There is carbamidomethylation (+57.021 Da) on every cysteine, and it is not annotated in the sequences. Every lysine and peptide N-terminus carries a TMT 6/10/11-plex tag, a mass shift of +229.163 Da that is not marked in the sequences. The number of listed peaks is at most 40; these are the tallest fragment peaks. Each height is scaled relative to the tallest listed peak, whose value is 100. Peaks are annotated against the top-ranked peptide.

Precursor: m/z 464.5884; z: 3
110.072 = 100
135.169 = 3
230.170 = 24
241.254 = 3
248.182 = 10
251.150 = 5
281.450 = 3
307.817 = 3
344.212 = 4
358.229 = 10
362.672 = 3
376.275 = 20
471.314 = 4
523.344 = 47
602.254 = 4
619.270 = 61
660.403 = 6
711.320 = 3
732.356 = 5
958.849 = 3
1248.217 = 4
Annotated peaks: 110.072 = imm H, 230.170 = cleaved tag, 251.150 = LH internal, 344.212 = b1, 376.275 = y1, 523.344 = y2, 619.270 = b3, 660.403 = y3, 732.356 = b4
Hits:
  NCDLHFK (prob. 99%)
Error: +0.1 ppm
Bond coverage: 5 of 6
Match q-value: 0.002
Observed mass: 1390.743 Da
Termini: one end was not made by the enzyme
Residues whose order the peaks leave open: C2-D3

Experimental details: Material from Homo sapiens was analysed. Experimental condition: material: lysate mix of HEK293, K-562, HepG2 cells and placenta; method: kinobeads pull-down, TMT labelled. The protein sample was treated with trypsin for digestion.